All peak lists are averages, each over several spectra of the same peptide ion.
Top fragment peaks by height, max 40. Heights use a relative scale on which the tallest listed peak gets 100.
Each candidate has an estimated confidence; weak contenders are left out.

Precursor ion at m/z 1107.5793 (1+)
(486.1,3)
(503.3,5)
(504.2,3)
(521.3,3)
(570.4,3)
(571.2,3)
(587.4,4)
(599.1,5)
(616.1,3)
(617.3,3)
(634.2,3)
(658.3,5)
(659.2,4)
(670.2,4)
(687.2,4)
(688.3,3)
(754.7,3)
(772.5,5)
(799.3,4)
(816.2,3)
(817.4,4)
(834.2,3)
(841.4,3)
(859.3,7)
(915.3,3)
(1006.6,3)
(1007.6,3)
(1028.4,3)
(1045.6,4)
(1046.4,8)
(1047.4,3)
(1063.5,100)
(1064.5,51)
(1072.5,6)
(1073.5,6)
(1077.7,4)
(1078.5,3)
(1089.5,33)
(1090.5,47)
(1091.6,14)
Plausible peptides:
1. TFSNAIAEVR [0.99]
PTMs: none | Molecular formula: C48H78N14O16 | Theoretical neutral mass: 1106.5720 Da | Share of listed intensity explained: 21% | Bond coverage: 0 of 9 | Stretches of unproven order: T1-R10
Ion assignments:
(486.1,3) ?
(503.3,5) ?
(504.2,3) ?
(521.3,3) ?
(570.4,3) ?
(571.2,3) ?
(587.4,4) ?
(599.1,5) ?
(616.1,3) ?
(617.3,3) ?
(634.2,3) ?
(658.3,5) ?
(659.2,4) ?
(670.2,4) ?
(687.2,4) ?
(688.3,3) ?
(754.7,3) ?
(772.5,5) ?
(799.3,4) ?
(816.2,3) ?
(817.4,4) ?
(834.2,3) ?
(841.4,3) ?
(859.3,7) ?
(915.3,3) ?
(1006.6,3) ?
(1007.6,3) ?
(1028.4,3) ?
(1045.6,4) ?
(1046.4,8) ?
(1047.4,3) ?
(1063.5,100) ?
(1064.5,51) ?
(1072.5,6) ?
(1073.5,6) ?
(1077.7,4) ?
(1078.5,3) ?
(1089.5,33) parent-18
(1090.5,47) parent-17
(1091.6,14) ?

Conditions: The material is from Escherichia coli. Dissociation method: CID. The fragment scans are low resolution (about ±0.5 m/z).